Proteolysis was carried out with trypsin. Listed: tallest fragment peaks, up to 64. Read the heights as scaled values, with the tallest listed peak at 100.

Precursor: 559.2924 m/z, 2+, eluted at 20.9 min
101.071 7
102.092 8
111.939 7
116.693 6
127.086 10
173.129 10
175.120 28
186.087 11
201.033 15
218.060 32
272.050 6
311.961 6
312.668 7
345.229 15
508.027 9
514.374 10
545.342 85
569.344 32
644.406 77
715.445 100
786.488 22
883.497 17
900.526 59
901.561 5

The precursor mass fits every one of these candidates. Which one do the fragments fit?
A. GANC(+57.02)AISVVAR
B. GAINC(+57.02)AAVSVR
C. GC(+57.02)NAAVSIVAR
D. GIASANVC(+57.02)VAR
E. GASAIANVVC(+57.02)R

It's C: GC(+57.02)NAAVSIVAR.

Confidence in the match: 99%
Peak annotations: 175.120 = y(1) | 345.229 = y(3) | 545.342 = y(5) | 644.406 = y(6) | 715.445 = y(7) | 786.488 = y(8) | 900.526 = y(9) | 218.060 = b(2) | 883.497 = y(9)-17 | 186.087 = internal NA